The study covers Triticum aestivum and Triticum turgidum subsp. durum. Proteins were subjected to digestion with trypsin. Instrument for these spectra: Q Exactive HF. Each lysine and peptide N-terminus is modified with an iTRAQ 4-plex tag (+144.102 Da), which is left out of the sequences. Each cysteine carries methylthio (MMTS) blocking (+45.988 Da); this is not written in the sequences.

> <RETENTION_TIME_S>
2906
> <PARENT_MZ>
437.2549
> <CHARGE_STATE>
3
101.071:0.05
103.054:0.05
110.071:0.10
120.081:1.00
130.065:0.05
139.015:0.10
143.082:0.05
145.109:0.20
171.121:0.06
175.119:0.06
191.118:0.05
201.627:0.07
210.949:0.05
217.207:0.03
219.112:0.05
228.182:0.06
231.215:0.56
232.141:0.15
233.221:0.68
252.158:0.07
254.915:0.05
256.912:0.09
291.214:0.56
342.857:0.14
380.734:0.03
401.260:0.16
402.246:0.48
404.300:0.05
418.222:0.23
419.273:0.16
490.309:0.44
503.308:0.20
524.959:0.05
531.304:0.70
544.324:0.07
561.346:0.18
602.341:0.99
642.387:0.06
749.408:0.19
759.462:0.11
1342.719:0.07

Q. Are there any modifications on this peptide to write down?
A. None.

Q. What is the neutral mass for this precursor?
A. M = (m/z − 1.00728) × 3 = 1308.743 Da.

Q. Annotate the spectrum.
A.
mz,ion
291.21,y1 +K
419.27,y2 +Q
490.31,y3 +A
561.35,y4 +A
232.14,b1 +S
418.22,b2 +W
531.30,b3 +L
602.34,b4 +A
749.41,b5 +F
401.26,y2-H2O
402.25,y2-NH3
201.63,y2-NH3 2+
544.32,y4-NH3
503.31,a3
143.08,internal AA
191.12,internal AF-CO
219.11,internal AF
101.07,Imm-Q
120.08,Imm-F
145.11,tag ion

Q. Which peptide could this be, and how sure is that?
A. SWLAFAAQK
Est. probability: 0.99

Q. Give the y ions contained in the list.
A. y1, y2, y3 and y4.